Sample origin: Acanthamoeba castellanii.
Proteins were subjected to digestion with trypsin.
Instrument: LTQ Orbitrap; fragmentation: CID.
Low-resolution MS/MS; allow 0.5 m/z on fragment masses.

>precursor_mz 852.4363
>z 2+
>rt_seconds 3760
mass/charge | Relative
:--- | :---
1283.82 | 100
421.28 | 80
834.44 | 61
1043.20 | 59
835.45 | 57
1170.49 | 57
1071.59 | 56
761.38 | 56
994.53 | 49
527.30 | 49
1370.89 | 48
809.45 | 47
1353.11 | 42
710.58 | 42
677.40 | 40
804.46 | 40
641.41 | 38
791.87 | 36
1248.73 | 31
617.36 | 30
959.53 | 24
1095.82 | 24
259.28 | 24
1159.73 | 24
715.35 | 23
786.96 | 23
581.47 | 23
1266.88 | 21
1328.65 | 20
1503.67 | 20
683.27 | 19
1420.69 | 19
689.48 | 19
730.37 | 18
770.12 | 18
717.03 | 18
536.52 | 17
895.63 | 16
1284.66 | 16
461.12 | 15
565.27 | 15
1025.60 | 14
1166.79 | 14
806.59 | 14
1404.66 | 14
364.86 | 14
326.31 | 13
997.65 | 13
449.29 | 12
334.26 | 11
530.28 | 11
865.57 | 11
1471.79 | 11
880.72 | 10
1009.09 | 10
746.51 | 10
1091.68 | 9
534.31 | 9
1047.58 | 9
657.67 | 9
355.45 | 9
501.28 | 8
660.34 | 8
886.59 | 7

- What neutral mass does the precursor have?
  Neutral mass: 1702.858 Da; formula: (m/z − 1.00728) × 2.

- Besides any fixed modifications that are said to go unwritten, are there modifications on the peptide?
  No reportable modification.

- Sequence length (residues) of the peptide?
  Its length is 15 residues.

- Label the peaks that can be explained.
  y2 (334.26), y3 (421.28), y4 (534.31), y6 (809.45), y8 (994.53), y10 (1166.79), b7 (710.58), b9 (895.63), b12 (1283.82), b13 (1370.89), b8-H2O (806.59), b10-NH3 (1025.60), a6 (581.47), b12 M+1 (1284.66)

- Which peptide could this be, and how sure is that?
  LVPLDATNAFQLSWE
Confidence: 0.99
Other contenders: none in contention

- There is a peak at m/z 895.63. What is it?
  Ion: b9. m/z: 895.63. Corresponds to the first 9 residues (LVPLDATNA), charge 1+.